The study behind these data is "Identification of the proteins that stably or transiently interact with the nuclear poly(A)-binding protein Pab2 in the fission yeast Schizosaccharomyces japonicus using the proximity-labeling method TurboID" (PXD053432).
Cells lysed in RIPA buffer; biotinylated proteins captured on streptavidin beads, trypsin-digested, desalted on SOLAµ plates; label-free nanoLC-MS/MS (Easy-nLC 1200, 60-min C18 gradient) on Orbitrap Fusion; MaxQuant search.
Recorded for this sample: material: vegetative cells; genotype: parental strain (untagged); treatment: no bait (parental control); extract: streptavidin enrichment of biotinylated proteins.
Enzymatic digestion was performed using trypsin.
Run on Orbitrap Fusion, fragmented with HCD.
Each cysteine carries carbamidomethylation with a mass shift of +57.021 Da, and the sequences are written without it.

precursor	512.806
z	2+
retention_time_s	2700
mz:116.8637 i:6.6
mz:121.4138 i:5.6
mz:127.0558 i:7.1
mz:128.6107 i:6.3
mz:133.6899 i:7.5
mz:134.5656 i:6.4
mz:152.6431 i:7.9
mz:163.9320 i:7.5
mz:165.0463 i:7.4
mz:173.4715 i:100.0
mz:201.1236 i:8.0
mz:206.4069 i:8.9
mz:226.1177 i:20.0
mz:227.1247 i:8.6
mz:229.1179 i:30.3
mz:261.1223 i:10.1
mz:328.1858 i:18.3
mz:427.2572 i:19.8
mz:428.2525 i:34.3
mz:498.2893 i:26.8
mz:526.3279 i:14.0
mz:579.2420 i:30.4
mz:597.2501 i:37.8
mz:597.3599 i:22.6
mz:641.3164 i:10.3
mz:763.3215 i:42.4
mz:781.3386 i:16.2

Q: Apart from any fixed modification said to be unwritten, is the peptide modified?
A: The answer is no.

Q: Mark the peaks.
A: a2 at 201.12; b2 at 229.12; b3 at 328.19; b4 at 427.26; y4 at 428.25; b5 at 526.33; b6 at 597.36

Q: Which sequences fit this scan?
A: VEVVVAPQAL, 99%

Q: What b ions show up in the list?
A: b2, b3, b4, b5 and b6.

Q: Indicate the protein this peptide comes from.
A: Triosephosphate isomerase (tpi1, B6K664), residues 37 to 46.